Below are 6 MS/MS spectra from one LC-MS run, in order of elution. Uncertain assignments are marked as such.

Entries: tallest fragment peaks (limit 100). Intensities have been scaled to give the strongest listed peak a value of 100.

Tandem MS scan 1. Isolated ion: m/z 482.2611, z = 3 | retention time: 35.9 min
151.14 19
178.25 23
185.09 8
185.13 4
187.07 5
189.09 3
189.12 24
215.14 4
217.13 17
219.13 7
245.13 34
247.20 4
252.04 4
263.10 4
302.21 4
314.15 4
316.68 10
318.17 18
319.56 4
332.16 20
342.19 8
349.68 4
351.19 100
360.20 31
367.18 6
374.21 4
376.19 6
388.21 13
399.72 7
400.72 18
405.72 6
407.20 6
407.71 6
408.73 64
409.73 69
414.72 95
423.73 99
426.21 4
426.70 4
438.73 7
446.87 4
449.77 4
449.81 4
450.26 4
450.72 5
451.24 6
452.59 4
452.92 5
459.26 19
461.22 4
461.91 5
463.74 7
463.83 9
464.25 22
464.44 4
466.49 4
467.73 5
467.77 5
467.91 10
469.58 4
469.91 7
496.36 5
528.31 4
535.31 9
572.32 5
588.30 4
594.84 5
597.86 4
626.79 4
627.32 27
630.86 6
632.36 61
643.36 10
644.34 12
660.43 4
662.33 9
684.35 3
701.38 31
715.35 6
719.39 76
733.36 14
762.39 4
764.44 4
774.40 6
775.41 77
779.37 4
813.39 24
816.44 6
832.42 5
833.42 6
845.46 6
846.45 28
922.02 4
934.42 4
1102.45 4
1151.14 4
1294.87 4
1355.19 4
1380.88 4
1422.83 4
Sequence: unidentified

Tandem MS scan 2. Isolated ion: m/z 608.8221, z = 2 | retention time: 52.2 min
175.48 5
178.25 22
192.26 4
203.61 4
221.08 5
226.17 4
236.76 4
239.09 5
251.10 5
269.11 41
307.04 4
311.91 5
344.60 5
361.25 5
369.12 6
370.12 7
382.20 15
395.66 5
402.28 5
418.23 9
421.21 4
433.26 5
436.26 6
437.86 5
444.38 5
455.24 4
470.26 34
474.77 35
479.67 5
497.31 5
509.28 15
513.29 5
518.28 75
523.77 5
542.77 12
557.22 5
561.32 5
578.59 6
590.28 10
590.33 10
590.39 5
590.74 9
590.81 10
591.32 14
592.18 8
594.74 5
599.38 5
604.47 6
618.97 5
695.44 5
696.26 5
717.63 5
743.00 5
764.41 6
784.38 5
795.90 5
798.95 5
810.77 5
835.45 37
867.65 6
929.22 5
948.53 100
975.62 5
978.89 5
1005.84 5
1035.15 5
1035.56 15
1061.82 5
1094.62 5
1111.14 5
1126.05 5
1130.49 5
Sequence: RIYPYAAISY
Reliability: probable, 90%
Mass error: +0.7 ppm
Share of listed intensity explained: 49%
Fragment matches: 251.10 y2-18, 269.11 y2, 382.20 y3, 418.23 b7^2, 433.26 b3, 474.77 b8^2, 509.28 b9-18^2, 518.28 b9^2, 764.41 b6, 784.38 y7, 835.45 b7, 948.53 b8, 1035.56 b9

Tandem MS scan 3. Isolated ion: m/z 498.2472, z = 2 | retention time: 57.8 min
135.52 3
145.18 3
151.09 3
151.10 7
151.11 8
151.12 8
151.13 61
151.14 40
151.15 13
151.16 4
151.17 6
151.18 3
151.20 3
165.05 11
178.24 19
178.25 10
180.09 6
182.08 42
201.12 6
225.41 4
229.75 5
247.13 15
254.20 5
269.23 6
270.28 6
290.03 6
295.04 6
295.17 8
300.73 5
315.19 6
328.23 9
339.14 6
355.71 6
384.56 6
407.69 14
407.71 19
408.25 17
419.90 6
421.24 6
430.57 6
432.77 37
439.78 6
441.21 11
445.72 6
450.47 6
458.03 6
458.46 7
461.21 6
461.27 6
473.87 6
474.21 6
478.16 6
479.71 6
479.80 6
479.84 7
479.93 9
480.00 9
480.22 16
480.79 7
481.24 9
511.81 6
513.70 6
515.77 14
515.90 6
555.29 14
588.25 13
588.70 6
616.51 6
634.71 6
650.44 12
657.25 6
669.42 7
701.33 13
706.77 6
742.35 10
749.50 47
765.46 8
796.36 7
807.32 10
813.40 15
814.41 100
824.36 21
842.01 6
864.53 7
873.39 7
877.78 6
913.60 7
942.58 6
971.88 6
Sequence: ASNPAM[Oxidation]LLY
Reliability: favoured, 80%
Fragment matches: 182.08 y1, 295.17 y2, 408.25 y3, 441.21 b5, 555.29 y4, 588.25 b6, 701.33 b7, 814.41 b8

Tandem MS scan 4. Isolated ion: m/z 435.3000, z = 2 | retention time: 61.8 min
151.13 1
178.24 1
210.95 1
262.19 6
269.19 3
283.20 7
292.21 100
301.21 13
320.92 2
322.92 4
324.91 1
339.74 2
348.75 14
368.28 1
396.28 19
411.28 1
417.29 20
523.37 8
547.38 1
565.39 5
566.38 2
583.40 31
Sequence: no peptide assigned

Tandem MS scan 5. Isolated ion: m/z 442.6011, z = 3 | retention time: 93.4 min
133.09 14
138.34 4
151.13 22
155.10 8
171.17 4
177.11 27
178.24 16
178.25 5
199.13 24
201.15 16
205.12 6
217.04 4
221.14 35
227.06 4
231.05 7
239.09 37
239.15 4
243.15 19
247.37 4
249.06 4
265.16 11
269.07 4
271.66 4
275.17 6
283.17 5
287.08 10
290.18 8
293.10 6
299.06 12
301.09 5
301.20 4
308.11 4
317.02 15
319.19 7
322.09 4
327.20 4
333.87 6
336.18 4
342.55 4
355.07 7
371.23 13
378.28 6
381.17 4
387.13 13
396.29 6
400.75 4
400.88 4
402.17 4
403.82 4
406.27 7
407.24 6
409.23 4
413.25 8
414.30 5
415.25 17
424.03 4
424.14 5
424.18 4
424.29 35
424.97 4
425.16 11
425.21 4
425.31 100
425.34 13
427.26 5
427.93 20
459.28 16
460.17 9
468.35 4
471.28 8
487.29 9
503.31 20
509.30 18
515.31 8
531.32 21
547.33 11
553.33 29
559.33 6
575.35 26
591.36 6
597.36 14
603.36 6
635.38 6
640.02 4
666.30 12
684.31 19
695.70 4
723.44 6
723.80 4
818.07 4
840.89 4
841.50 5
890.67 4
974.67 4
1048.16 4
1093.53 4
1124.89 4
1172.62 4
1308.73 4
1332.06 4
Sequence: no reliable match

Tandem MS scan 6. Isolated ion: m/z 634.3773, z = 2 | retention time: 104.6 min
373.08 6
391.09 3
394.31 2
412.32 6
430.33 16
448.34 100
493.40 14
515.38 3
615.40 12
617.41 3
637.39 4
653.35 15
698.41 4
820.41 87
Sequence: no confident match

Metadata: Species sampled: Homo sapiens. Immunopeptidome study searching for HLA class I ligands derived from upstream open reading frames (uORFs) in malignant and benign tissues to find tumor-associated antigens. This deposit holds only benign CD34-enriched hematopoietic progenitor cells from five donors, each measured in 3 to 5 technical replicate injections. The sample: material: CD34-enriched hematopoietic progenitor cells from mobilized blood; clinical group: benign (no hematological malignancy); extract: HLA class I peptides (W6/32 immunoaffinity); method: nano-LC-MS/MS, Orbitrap Fusion Lumos, CID, positive. Measurement was carried out with no protease digestion. Method used for fragmentation: CID.